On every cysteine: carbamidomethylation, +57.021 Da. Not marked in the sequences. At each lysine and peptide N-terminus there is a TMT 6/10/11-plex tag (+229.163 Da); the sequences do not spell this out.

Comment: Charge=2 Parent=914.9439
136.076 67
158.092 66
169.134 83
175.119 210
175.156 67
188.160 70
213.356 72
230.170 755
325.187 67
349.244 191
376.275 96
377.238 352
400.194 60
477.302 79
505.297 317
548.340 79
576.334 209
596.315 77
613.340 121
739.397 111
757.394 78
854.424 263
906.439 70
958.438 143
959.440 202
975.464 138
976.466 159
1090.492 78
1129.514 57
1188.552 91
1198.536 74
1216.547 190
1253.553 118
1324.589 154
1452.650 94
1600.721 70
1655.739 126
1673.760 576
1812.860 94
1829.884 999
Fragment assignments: y1+ at 175.119, y5+ at 613.340, y7+ at 757.394, y8+ at 975.464, y9+ at 1090.492, y10+ at 1253.553, y11+ at 1324.589, y12+ at 1452.650, b1+ at 377.238, b2+ at 505.297, b3+ at 576.334, b4+ at 739.397, b5+ at 854.424, b7+ at 1129.514, b8+ at 1216.547, y1-NH3+ at 158.092, y3-NH3+ at 400.194, y5-NH3+ at 596.315, y8-NH3+ at 958.438, b8-H2O+ at 1198.536, a1+ at 349.244, a2+ at 477.302, a3+ at 548.340, a8+ at 1188.552, p-NH3++ at 906.439, internal-PVQ at 325.187, immonium Y at 136.076, whole tag at 230.170, y8+ iso1 at 976.466
Best candidate: FQAYDW(diox)GSPVQNR
Est. probability: 0.90
Modified residues: dioxidation on W6
Formula: C79[13C]4H118N21[15N]O25
Calculated mass: 1827.8743 Da
Error: -0.6 ppm
Explained intensity: 65%
Bonds covered: 9 of 12
Source protein: Gastric triacylglycerol lipase (LIPF, P07098)
Location: 303-315
Species: Homo sapiens

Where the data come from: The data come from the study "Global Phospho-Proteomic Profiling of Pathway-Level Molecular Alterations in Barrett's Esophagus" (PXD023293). Species sampled: Homo sapiens. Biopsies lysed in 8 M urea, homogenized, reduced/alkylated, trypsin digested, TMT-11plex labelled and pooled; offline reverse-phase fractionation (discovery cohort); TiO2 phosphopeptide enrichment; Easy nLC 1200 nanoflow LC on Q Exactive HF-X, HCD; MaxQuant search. Sample details: material: esophageal biopsy; multiplexed: Barrett's esophagus, paired adjacent normal and non-Barrett's control biopsies. The protease here was trypsin. Instrument | Q Exactive HF-X. Fragments with a clear isotope pattern were recalculated as singly charged ions.